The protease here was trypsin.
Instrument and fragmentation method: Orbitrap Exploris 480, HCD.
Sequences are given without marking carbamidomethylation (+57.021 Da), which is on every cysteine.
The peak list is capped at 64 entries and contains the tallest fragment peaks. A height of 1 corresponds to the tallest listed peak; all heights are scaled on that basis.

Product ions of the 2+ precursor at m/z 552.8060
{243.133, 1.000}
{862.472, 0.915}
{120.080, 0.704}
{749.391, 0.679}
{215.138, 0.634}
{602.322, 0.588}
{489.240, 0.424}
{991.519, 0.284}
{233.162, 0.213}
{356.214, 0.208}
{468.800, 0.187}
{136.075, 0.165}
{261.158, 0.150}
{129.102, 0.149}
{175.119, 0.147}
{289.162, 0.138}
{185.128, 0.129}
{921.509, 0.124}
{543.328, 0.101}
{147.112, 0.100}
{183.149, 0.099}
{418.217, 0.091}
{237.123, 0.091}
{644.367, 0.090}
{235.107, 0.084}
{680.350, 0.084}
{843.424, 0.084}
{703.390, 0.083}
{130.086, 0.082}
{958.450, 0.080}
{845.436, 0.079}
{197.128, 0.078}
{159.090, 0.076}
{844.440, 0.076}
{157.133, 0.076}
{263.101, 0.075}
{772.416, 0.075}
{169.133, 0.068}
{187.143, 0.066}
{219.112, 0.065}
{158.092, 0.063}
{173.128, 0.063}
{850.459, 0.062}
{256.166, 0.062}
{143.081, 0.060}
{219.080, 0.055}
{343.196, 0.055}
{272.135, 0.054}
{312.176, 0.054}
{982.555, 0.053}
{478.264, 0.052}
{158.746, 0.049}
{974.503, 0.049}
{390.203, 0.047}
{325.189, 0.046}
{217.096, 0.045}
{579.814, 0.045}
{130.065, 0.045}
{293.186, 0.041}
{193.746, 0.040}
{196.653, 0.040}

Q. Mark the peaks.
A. 120.080 = immonium F | 157.133 = internal LA-CO | 158.092 = y1-NH3 | 175.119 = y1 | 185.128 = internal LA | 215.138 = a2 | 233.162 = internal LF-CO | 243.133 = b2 | 261.158 = internal LF | 272.135 = y2-NH3 | 289.162 = y2 | 356.214 = b3 | 390.203 = internal ELF | 489.240 = y4 | 602.322 = y5 | 749.391 = y6 | 845.436 = y7-NH3 | 862.472 = y7 | 974.503 = y8-NH3 | 991.519 = y8

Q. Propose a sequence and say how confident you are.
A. IELFLAENR 0.99

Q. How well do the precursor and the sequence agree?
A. Computed m/z 552.8060, giving -0.1 ppm error.